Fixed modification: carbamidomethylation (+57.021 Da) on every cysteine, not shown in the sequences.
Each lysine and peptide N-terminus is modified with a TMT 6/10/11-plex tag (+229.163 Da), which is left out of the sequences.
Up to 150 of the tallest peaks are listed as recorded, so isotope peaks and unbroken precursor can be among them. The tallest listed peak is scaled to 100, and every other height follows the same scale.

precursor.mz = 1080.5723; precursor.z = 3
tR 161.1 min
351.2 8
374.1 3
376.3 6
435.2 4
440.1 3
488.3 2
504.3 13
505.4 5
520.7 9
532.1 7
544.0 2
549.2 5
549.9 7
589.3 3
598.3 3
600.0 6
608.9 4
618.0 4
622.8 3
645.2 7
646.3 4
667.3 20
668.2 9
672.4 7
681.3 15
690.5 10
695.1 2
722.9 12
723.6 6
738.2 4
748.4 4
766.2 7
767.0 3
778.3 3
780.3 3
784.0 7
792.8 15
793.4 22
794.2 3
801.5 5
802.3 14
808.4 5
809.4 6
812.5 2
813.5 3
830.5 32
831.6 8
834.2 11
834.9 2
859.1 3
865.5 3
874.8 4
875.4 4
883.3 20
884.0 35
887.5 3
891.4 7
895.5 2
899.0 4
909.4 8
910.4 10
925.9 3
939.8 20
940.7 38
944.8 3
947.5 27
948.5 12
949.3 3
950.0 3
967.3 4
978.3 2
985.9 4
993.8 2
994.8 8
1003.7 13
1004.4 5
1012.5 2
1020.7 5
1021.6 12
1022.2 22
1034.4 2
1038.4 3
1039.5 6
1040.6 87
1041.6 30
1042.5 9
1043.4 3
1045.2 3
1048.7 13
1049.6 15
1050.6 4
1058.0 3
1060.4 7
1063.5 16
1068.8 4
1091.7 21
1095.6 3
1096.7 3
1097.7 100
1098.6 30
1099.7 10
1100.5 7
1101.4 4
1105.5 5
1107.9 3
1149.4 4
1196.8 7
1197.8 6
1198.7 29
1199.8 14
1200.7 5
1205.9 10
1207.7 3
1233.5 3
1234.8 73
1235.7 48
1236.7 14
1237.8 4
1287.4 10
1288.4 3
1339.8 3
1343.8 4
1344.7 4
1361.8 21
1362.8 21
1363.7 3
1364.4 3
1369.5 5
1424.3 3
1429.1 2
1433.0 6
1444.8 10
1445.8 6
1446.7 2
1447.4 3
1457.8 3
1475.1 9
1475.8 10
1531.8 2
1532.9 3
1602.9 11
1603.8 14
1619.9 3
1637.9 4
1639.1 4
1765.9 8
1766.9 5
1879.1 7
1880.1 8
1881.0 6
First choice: DMLTSGITGEPLSAYIYTGPIYYQK
Match probability: 99%
Not ruled out: none in contention
Mods: only the fixed ones
Chemical formula: C144[13C]8H233N29[15N]2O44S
Calculated mass: 3238.6877 Da
Intensity explained: 58%
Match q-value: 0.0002
Order taken from the database: D1-L3, S5-I7, P11-L12, P20-I21
Explained peaks:
y1+: 376.3
y2+: 504.3
y2+ iso1: 505.4
b3+: 589.3
y3+: 667.3
y3+ iso1: 668.2
y9++: 681.3
b4+: 690.5
b12++: 722.9
b14++: 802.3
y4+: 830.5
y4+ iso1: 831.6
b15++: 883.3
b16++: 939.8
b7+: 947.5
b7+ iso1: 948.5
y15-H2O++: 994.8
y15++: 1003.7
b17++: 1021.6
y6+: 1040.6
y6+ iso1: 1041.6
b8+: 1048.7
b19-H2O++: 1091.7
y17++: 1096.7
y7+: 1097.7
y7+ iso1: 1098.6
b9+: 1105.5
y8+: 1198.7
y8+ iso1: 1199.8
b21++: 1205.9
b10+: 1234.8
b10+ iso1: 1235.7
b22++: 1287.4
y9+: 1361.8
y9+ iso1: 1362.8
b12+: 1444.8
b12+ iso1: 1445.8
y10+: 1475.1
b13+: 1531.8
b14+: 1602.9
y11-H2O+: 1619.9
y11+: 1637.9
b15+: 1765.9
b15+ iso1: 1766.9
b16+: 1879.1
b16+ iso1: 1880.1

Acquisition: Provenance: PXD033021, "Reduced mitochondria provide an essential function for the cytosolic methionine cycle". Organism(s): Paratrimastix pyriformis. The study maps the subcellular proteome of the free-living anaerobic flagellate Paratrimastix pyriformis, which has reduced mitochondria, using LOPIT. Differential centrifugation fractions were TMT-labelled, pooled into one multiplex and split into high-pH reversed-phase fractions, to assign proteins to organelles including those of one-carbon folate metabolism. Conditions of this sample: material: cells; tmt channels: differential centrifugation subcellular fractions (LOPIT). Peptides were generated by digestion with trypsin. MS/MS on Orbitrap Fusion, fragmentation by CID. Expect fragment mass errors of up to 0.5 m/z.